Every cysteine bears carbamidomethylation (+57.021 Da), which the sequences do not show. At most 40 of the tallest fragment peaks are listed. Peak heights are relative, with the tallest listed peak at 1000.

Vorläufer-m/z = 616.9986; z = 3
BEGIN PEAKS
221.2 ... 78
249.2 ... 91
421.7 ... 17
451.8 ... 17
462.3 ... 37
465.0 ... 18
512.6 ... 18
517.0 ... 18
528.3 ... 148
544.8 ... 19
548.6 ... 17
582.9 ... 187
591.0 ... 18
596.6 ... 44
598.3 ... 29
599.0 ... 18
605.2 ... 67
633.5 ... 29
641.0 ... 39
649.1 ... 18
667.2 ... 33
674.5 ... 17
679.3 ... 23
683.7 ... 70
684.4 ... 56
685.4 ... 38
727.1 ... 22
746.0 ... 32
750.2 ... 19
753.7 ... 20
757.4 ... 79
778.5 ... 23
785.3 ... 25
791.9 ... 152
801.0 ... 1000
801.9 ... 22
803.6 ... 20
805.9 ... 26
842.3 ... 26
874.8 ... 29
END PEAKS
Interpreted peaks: 221.2 -> a2, 249.2 -> b2, 462.3 -> y4, 528.3 -> y15-18^3+, 582.9 -> y11^2+, 633.5 -> y12^2+, 757.4 -> y14^2+, 778.5 -> b15^2+, 791.9 -> y15-18^2+, 801.0 -> y15^2+, 842.3 -> y8, 874.8 -> y16^2+
First choice: TFSFTTPPKPAPDAPFK (near certain, 99%)
Matched intensity: 71%; Bonds covered: 8 of 16; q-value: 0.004; From protein: Purple acid phosphatase (LOC_Os12g44020, Q2QLL9); Taxon: Oryza sativa; Neutral mass: 1847.974 Da; Residues whose order the peaks leave open: F4-T5, P7-K9, P10-D13, A14-P15, F16-K17

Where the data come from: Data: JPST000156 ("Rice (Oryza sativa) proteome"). Source organism: Oryza sativa. The sample: material: undifferentiated cultured cells; extract: tryptic digest; fraction: IEF fraction 5. Enzymatic digestion was performed using trypsin. MS/MS acquired on LTQ Orbitrap. Fragment m/z values are accurate only to about 0.5.